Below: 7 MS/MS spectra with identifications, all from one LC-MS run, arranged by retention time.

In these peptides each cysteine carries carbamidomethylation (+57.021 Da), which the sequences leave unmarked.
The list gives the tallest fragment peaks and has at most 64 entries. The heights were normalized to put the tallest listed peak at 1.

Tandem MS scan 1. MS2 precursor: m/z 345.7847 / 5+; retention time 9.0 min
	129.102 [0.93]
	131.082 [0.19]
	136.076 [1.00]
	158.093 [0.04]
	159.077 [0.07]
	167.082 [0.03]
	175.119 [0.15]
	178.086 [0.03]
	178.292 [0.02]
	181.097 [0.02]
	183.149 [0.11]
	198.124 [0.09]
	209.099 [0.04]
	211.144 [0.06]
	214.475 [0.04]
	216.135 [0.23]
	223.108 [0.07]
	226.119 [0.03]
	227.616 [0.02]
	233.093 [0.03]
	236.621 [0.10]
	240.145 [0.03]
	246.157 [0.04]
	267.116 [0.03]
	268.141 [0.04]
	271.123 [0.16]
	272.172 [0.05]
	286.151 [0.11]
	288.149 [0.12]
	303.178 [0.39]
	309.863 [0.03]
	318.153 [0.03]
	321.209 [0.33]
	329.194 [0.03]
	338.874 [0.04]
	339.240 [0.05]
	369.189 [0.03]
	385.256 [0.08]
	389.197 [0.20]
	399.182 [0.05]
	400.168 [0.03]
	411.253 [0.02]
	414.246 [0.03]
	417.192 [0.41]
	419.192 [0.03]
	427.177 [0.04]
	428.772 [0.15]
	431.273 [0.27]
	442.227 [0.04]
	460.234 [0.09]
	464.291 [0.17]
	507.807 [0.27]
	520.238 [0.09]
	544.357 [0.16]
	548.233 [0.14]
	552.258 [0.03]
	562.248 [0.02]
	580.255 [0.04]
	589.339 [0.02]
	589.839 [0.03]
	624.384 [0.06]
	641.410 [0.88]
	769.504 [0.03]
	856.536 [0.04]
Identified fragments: SA-CO internal 131.082, Imm-Y 136.076, y1-NH3 158.093, SA internal 159.077, y1 175.119, PL-CO internal 183.149, SK-H2O internal 198.124, b3++ 209.099, PL internal 211.144, y6+++ 214.475, SK internal 216.135, y2 246.157, b2-NH3 271.123, y3-NH3 286.151, b2 288.149, y3 303.178, y9+++ 309.863, y6++ 321.209, y10+++ 338.874, KPL internal 339.240, y7++ 385.256, a3 389.197, b3-H2O 399.182, b3-NH3 400.168, y4-NH3 414.246, b3 417.192, y8++ 428.772, y4 431.273, y9++ 464.291, y10++ 507.807, a4 520.238, y5 544.357, b4 548.233, REMY internal 580.255, y11++ 589.339, y11++ isotope 589.839, y6-NH3 624.384, y6 641.410, y7 769.504, y8 856.536
Suggested sequence: MREMYSASKPLKGAR
Match confidence: 0.99
Alternatives: n/a
Chemical formula: C73H125N23O21S2 | Backbone bonds with an ion: 13 of 14 | Stretches of unproven order: M1-R2

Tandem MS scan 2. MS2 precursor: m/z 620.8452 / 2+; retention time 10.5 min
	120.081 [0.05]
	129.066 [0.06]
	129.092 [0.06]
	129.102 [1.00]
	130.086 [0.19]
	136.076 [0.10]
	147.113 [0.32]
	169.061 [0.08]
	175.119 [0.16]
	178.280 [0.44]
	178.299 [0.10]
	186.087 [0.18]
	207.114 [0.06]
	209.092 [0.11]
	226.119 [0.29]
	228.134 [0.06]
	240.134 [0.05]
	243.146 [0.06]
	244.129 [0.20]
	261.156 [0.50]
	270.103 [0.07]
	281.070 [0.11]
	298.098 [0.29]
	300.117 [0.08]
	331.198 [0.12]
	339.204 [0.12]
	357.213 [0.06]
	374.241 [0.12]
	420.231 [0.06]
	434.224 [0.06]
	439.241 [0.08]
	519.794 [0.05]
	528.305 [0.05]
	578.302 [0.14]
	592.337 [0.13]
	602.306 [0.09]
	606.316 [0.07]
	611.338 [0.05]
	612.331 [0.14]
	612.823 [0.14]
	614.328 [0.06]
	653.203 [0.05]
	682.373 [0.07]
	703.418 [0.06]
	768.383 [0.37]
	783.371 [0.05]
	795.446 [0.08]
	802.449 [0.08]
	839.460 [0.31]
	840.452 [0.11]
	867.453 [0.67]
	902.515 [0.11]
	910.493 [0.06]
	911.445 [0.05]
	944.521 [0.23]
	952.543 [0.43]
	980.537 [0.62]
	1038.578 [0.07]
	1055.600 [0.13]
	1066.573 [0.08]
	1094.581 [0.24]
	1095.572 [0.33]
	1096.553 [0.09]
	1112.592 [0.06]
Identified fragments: y1-H2O 129.102, y1-NH3 130.086, y1 147.113, b2-NH3 169.061, b2 186.087, QP internal 226.119, LN internal 228.134, y2-H2O 243.146, y2-NH3 244.129, y2 261.156, y3-NH3 357.213, y3 374.241, b8++ 434.224, b4 439.241, y9-NH3++ 519.794, y9++ 528.305, y10++ 592.337, precursor-NH3++ 612.331, PRPTMV internal 682.373, b7 768.383, y7 802.449, a8 839.460, b8 867.453, a9 952.543, b9 980.537, y9-NH3 1038.578, y9 1055.600, b10 1094.581
Suggested sequence: GQPRPTMVLNK
Match confidence: 0.99
Alternatives: n/a
Chemical formula: C53H93N17O15S | Backbone bonds with an ion: 7 of 10 | Source protein: Synaptonemal complex protein 2 (Sycp2, Q9CUU3) | Stretches of unproven order: P3-R4, P5-M7

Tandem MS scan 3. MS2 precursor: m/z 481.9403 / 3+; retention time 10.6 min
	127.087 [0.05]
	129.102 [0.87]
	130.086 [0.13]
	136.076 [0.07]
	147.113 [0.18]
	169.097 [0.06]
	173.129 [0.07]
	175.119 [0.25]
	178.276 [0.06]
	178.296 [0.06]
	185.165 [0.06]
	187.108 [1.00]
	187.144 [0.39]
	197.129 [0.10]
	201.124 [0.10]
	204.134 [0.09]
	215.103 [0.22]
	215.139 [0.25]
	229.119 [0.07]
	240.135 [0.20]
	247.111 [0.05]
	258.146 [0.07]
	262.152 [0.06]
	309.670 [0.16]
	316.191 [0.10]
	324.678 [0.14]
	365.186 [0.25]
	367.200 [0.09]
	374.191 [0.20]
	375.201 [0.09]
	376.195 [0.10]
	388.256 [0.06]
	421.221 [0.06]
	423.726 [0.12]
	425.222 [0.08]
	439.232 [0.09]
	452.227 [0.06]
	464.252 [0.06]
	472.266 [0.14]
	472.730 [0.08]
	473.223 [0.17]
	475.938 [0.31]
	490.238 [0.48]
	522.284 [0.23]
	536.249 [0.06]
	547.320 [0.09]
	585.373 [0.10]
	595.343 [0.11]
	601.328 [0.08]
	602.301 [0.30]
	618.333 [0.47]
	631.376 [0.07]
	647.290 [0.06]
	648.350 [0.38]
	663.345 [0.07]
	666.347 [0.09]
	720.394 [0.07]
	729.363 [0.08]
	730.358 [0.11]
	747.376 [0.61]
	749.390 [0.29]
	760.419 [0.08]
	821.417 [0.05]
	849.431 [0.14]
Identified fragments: y1-H2O 129.102, y1-NH3 130.086, y1 147.113, a2 215.139, y2-NH3 258.146, y5++ 316.191, y3 388.256, precursor-H2O+++ 475.938, b5-H2O 595.343, y5 631.376, y6 760.419
Suggested sequence: ELKEIAEDKIQK
Match confidence: 0.90
Alternatives: n/a
Chemical formula: C63H110N16O22 | Backbone bonds with an ion: 4 of 11 | Source protein: Transforming acidic coiled-coil-containing protein 3 (Tacc3, Q9JJ11) | Stretches of unproven order: E1-A6, D8-K9, I10-Q11

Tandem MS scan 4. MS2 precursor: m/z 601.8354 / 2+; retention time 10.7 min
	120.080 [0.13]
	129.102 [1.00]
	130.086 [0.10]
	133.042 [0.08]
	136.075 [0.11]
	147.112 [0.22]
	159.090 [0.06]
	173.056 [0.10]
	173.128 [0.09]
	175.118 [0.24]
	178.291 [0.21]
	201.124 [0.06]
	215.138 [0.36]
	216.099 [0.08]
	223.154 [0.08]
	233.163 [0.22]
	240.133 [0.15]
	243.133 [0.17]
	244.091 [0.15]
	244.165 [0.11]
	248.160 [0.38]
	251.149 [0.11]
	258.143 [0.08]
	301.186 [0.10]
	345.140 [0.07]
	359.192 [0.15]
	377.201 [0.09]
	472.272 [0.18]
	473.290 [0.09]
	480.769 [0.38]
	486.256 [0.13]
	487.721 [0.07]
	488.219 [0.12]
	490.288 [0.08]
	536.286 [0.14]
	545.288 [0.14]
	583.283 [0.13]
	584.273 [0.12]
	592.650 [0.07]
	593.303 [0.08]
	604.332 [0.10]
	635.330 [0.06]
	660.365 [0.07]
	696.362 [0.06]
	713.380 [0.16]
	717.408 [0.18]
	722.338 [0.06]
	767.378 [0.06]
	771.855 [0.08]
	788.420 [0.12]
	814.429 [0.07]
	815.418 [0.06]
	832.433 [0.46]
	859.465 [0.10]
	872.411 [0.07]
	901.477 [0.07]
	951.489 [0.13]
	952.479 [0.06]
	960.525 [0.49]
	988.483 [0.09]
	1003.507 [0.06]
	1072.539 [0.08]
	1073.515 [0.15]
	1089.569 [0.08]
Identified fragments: y1-H2O 129.102, y1-NH3 130.086, y1 147.112, a2 215.138, EK-H2O internal 240.133, b2 243.133, y2 248.160, EK internal 258.143, y3-H2O 359.192, y3 377.201, y4-H2O 472.272, y8++ 480.769, b4 486.256, y4 490.288, y9-H2O++ 536.286, y9++ 545.288, y5 604.332, b6-NH3 696.362, b6 713.380, y6 717.408, y7-H2O 814.429, y7-NH3 815.418, y7 832.433, y8 960.525, y9-NH3 1072.539, y9 1089.569
Suggested sequence: LEKDLNIETK
Match confidence: 0.99
Alternatives: n/a
Chemical formula: C52H91N13O19 | Backbone bonds with an ion: 9 of 9 | Source protein: Tudor domain-containing protein 6 (Tdrd6, P61407) | Stretches of unproven order: none
Apparently also in the isolation window: TNEAQAIETAR, 2+, precursor 602.30. Ions: y1 175.118, b2 216.099, b3 345.140, y6 660.365, y7 788.420, y8 859.465

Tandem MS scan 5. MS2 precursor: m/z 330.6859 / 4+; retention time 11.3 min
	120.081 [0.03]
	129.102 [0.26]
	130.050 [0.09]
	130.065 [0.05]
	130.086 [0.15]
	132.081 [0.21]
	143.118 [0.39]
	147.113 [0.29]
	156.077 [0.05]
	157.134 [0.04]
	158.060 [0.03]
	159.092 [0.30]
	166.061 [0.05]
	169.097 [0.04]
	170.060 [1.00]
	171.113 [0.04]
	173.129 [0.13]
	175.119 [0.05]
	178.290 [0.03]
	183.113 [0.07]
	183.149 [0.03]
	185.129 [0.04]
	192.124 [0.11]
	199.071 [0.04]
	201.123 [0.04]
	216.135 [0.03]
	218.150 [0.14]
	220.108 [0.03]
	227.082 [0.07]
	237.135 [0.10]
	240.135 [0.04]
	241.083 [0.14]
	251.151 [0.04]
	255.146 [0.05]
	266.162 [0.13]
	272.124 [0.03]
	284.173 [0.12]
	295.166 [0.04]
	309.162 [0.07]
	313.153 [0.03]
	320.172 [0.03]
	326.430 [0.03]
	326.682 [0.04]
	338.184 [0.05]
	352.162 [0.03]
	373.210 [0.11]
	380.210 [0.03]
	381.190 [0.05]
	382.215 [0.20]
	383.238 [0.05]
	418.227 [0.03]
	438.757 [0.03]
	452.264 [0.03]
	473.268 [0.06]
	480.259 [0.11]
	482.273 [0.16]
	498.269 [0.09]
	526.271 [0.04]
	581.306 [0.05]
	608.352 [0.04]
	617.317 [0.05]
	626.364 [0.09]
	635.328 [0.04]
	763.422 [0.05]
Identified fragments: y1-H2O 129.102, y1-NH3 130.086, y1 147.113, Imm-W 159.092, y3++ 192.124, y6+++ 255.146, y2-H2O 266.162, y2 284.173, SLH-H2O internal 320.172, precursor-NH3++++ 326.430, precursor-NH3++++ isotope 326.682, SLH internal 338.184, DVH internal 352.162, y6-H2O++ 373.210, HKD internal 381.190, y6++ 382.215, y3 383.238, y7++ 438.757, y8-H2O++ 473.268, y4-H2O 480.259, y8++ 482.273, y4 498.269, y5-H2O 608.352, y5 626.364, y6 763.422
Suggested sequence: WGLSLHKDVHK
Match confidence: 0.99
Alternatives: n/a
Chemical formula: C61H94N18O15 | Backbone bonds with an ion: 8 of 10 | Source protein: Piwi-like protein 2 (Piwil2, Q8CDG1) | Stretches of unproven order: W1-L3

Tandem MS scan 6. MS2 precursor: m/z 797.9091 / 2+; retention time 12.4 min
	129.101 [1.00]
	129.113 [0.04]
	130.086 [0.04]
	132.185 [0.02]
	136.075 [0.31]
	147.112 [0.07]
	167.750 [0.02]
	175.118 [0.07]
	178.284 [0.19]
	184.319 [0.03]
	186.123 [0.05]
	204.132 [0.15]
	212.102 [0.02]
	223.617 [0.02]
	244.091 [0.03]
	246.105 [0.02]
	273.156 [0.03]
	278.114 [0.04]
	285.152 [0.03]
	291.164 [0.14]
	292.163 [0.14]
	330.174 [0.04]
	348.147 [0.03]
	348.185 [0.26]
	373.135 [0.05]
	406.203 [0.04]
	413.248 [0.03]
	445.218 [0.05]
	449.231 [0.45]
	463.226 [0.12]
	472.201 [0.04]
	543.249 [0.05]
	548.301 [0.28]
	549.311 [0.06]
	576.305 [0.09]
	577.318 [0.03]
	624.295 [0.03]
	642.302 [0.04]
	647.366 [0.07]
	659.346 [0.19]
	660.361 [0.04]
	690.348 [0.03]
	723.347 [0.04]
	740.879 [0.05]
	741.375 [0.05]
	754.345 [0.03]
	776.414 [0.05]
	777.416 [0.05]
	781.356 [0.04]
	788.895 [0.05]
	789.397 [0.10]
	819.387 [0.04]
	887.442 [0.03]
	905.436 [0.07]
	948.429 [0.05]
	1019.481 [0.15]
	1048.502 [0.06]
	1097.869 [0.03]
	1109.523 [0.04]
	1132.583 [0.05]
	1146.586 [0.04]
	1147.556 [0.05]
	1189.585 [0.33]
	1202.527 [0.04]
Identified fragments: y1-H2O 129.101, y1-NH3 130.086, Imm-Y 136.075, y1 147.112, y2-H2O 186.123, y2 204.132, NE internal 244.091, TGS internal 246.105, y3-H2O 273.156, b3 278.114, GLN internal 285.152, y3 291.164, YK internal 292.163, y4-H2O 330.174, y4 348.185, b4 406.203, KGLN internal 413.248, b5-H2O 445.218, y5 449.231, b5 463.226, NEEV internal 472.201, y6 548.301, b6 576.305, y7 647.366, y13++ 659.346, b7 690.348, y14++ 740.879, y14++ isotope 741.375, y8 776.414, precursor-H2O++ 788.895, precursor-NH3++ 789.397, b8 819.387, y9-H2O 887.442, y9 905.436, b9 948.429, y10 1019.481, y11 1132.583, b11 1146.586, y12 1189.585
Suggested sequence: GGYKGLNEEVVTGSGK
Match confidence: 0.99
Alternatives: n/a
Chemical formula: C68H111N19O25 | Backbone bonds with an ion: 14 of 15 | Source protein: ATP-dependent RNA helicase DDX4 (Ddx4, Q61496) | Stretches of unproven order: none

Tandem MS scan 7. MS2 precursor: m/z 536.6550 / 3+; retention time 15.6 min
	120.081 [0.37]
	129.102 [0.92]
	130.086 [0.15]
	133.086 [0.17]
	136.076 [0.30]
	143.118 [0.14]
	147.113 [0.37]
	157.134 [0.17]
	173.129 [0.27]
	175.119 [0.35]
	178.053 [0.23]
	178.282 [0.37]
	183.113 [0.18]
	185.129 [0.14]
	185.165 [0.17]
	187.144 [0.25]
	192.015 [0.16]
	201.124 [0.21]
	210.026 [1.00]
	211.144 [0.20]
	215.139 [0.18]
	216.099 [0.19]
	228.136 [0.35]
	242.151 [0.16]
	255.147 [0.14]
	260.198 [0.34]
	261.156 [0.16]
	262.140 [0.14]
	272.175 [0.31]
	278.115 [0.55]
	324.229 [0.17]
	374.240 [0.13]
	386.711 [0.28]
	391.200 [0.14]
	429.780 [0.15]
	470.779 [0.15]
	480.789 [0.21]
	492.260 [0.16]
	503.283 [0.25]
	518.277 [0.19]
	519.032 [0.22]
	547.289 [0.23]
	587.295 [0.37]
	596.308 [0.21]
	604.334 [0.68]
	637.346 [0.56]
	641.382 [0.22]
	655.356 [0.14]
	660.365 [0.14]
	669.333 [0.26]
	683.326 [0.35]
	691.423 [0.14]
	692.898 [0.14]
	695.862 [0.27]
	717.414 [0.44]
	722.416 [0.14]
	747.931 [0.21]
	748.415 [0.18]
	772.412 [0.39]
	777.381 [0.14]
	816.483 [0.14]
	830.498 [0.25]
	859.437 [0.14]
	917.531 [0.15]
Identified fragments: y1-H2O 129.102, y1-NH3 130.086, y1 147.113, b2 228.136, y2 262.140, y4 503.283, y5 604.334, y11++ 641.382, b6 691.423, y6 717.414, b13-H2O++ 722.416, y13++ 747.931, y7 816.483, y8 917.531
Suggested sequence: LNVHKVTVLTLQDK
Match confidence: 0.99
Alternatives: n/a
Chemical formula: C72H126N20O21 | Backbone bonds with an ion: 10 of 13 | Source protein: SUMO-activating enzyme subunit 2 (Uba2, Q9Z1F9) | Stretches of unproven order: H4-V6, L11-Q12

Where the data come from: Sample species: Mus musculus. The study asks how the NMD endonuclease SMG6 acts in male germ cells and whether it links to the chromatoid body and the piRNA pathway. Testis lysates from adult mice were immunoprecipitated with anti-SMG6, anti-SMG7 or rabbit IgG control, and the bound proteins were identified by mass spectrometry. Adult mouse testis lysate in nondenaturing buffer; IP with anti-SMG6, anti-SMG7 or rabbit IgG on Dynabeads Protein G; washed; nanoLC (C18, 30 min gradient) Orbitrap MS with HCD data-dependent acquisition. The sample: material: chromatoid body from testis; genotype: Smg6 germ-cell conditional knockout (Ngn3-Cre); extract: DDX4 immunoprecipitation (chromatoid body isolation). Proteins were digested with trypsin. Instrument used: LTQ Orbitrap Elite. Fragmentation used: HCD.